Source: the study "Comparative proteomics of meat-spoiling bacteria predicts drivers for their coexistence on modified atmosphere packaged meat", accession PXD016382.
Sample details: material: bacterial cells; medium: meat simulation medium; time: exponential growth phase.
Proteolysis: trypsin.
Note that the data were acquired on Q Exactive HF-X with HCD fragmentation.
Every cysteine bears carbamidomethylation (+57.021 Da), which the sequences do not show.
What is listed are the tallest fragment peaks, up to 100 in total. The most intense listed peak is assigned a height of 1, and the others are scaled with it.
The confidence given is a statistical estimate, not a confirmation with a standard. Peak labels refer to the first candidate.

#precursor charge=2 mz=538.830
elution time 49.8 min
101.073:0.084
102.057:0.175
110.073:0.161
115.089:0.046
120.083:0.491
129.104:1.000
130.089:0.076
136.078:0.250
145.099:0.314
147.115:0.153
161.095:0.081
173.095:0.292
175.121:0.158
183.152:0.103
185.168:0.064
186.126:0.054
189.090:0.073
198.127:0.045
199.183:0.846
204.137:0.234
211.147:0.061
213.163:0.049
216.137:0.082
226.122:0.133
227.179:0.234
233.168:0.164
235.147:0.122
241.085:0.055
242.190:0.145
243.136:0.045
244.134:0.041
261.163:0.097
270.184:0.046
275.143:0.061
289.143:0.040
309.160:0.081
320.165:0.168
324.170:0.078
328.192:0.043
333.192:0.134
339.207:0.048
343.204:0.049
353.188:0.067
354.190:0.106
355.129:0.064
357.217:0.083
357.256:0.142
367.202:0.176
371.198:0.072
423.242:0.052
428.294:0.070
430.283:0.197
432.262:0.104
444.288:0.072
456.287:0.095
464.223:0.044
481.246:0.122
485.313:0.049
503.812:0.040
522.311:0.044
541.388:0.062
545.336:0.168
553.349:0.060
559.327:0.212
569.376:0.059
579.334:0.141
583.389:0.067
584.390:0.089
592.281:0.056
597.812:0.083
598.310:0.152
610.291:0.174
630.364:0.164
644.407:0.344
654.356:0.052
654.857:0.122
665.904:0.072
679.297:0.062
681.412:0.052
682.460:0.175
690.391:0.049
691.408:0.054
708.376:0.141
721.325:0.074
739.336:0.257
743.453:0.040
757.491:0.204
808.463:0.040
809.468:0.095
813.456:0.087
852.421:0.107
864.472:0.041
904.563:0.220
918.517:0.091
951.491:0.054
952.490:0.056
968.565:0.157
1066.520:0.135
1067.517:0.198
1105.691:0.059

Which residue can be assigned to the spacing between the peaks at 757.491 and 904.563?
The distance between the peaks is 147.072, which fits the residue mass of phenylalanine (F), 147.068.

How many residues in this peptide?
10 residues.

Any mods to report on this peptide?
Negative.

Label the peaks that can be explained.
y1-18	129.104
imm(F)	120.083
y6	644.407
a2	145.099
b2	173.095
y8	904.563
y7	757.491
b3	320.165
y5	545.336
y1	147.115
y2-18	242.190
y3	357.256
y1-17	130.089
y4	444.288

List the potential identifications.
* TAFLVTSPIK (confidence 0.99)

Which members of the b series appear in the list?
b2 and b3.